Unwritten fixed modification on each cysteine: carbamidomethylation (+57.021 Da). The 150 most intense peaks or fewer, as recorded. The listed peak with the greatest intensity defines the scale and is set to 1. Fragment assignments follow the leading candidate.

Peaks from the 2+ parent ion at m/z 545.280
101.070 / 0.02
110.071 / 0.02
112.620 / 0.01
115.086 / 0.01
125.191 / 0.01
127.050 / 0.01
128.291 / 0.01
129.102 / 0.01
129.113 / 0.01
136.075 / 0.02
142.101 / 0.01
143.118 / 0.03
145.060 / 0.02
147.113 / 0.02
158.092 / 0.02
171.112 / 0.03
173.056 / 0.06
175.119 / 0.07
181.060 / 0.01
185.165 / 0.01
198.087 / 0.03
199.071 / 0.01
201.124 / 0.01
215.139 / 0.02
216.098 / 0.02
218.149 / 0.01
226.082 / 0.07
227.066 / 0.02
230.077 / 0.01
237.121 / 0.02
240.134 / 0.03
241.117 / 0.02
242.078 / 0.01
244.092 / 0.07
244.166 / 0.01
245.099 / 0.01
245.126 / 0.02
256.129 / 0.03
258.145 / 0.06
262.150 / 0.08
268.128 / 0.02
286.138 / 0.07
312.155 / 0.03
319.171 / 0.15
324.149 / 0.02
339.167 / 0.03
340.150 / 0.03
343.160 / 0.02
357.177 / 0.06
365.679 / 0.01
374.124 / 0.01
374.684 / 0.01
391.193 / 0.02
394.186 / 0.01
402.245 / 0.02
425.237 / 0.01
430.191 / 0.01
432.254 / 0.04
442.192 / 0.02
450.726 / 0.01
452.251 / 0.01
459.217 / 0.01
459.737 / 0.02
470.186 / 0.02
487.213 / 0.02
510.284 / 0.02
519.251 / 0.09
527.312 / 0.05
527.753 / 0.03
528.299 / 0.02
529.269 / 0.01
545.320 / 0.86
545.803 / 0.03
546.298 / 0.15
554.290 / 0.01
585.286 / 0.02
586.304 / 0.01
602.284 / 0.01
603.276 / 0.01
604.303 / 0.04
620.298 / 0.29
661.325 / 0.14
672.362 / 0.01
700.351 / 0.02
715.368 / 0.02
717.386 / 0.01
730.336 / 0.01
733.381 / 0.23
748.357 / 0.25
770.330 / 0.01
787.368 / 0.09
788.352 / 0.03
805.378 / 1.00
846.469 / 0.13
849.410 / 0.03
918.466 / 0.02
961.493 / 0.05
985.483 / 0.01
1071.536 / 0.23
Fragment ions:
ion	m/z
y1 +R	175.12
y2 +S	262.15
y3 +E	391.19
y4 +Q	519.25
y5 +T	620.30
y6 +L	733.38
y7 +I	846.47
y8 +D	961.49
b2 +QD	244.09
b3 +I	357.18
y1-NH3	158.09
y2-NH3	245.13
y5-H2O	602.28
y5-NH3	603.28
y6-H2O	715.37
b2-H2O	226.08
b2-NH3	227.07
b3-H2O	339.17
b3-NH3	340.15
b4-H2O	452.25
a1	101.07
a2	216.10
immonium R	129.11
ID: QDILTQESR
Probability correct: 99%
Could also be: none
Elemental formula: C44H76N14O18; Monoisotopic mass: 1088.5462 Da; Explained intensity: 25%; Bond coverage: 8 of 8; Precursor neutral mass: 1088.545 Da

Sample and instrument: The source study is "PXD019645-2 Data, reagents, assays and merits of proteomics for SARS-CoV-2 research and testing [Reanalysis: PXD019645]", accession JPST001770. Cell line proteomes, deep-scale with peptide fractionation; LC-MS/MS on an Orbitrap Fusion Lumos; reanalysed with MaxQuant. Protein cleavage by trypsin. What were the spectra measured on? Orbitrap Fusion Lumos.